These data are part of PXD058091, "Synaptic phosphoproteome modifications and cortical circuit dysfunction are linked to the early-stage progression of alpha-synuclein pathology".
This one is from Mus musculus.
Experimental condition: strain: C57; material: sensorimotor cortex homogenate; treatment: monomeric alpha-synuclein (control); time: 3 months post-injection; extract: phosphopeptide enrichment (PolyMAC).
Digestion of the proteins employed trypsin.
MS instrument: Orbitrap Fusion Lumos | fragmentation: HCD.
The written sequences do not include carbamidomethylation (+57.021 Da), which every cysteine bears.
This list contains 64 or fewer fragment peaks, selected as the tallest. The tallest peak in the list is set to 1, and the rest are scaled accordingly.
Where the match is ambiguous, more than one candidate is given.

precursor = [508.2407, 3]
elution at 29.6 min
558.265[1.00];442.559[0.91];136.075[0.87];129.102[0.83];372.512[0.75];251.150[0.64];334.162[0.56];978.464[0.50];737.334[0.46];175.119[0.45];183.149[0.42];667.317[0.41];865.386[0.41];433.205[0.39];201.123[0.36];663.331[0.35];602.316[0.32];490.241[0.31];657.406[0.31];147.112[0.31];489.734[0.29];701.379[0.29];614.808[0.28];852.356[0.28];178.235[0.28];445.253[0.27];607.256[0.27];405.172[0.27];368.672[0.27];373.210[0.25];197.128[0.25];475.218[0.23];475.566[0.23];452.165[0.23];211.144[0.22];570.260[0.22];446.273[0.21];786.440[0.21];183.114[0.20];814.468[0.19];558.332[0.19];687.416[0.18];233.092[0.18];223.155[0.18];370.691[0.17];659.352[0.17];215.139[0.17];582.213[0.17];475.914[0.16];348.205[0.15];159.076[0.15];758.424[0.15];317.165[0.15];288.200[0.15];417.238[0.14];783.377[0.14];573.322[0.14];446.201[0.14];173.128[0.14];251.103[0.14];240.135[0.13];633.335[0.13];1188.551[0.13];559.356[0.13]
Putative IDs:
- VPLHLES(ph)PHEER (confidence 99%)
Mods: phosphorylation on S7 | Formula: C63H100N19O23P | Precursor error: +1.7 ppm | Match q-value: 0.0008
Peak assignments: 558.265 = y9-H3PO4++, 334.162 = y5++, 978.464 = y8-H3PO4, 175.119 = y1, 667.317 = y5, 865.386 = y7-H3PO4, 433.205 = y3, 663.331 = y11-H3PO4++, 490.241 = y8-H3PO4++ isotope, 489.734 = y8-H3PO4++, 614.808 = y10-H3PO4++, 607.256 = y9++, 405.172 = y9+++, 368.672 = y6-H3PO4++, 197.128 = b2, 475.218 = y11+++, 570.260 = y4, 348.205 = internal PLH, 758.424 = b7-H3PO4